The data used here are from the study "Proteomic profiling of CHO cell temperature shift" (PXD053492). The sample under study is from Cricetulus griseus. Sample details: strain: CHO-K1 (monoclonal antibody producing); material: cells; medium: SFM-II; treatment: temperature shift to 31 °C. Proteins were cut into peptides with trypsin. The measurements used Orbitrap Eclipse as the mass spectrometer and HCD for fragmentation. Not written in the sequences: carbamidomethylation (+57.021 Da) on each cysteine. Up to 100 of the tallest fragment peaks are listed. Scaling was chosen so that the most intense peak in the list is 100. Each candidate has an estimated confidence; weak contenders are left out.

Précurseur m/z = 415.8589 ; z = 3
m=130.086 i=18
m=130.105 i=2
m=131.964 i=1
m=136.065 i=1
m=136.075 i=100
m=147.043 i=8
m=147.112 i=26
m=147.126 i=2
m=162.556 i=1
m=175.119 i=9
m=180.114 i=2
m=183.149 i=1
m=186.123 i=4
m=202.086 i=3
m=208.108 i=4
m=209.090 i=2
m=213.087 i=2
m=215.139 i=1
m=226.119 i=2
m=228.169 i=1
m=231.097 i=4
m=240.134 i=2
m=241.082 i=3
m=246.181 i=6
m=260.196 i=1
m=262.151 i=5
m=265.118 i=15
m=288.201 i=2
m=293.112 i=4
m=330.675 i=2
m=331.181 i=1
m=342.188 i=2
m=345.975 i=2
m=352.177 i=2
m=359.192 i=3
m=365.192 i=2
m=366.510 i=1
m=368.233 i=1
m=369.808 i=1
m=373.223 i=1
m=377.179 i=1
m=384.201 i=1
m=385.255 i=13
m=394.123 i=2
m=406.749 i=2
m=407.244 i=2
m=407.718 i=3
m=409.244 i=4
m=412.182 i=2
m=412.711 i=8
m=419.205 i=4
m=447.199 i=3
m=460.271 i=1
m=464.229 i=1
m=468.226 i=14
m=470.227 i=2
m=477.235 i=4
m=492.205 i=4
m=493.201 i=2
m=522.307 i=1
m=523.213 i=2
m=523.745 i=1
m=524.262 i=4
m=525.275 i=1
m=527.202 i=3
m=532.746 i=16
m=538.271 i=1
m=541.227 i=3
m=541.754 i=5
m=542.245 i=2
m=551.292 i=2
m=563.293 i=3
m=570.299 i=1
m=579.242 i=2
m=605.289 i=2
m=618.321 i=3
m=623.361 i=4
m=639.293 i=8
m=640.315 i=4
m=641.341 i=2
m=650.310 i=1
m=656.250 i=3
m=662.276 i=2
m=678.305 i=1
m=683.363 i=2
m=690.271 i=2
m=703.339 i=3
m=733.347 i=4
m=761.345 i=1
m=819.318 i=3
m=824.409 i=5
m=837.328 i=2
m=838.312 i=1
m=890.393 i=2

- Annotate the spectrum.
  {"y_1 +K": 147.112, "y_2 +V": 246.181, "y_3 +Y": 409.244, "y_4 +D": 524.262, "y_5 +D": 639.293, "y_6²⁺ +K": 384.201, "y_7 +G": 824.409, "y_7²⁺": 412.711, "y_8²⁺ +E": 477.235, "y_9²⁺ +E": 541.754, "b_2 +YE": 293.112, "b_7": 837.328, "y_1-NH3": 130.086, "y_2-H2O": 228.169, "y_8-H2O²⁺": 468.226, "y_9-H2O²⁺": 532.746, "b_7-H2O": 819.318, "b_9-H2O²⁺": 541.227, "a_2": 265.118, "int. GK": 186.123, "int. DDY": 394.123, "imm(Y)": 136.075}

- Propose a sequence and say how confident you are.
  1) YEEGKDDYVK	0.99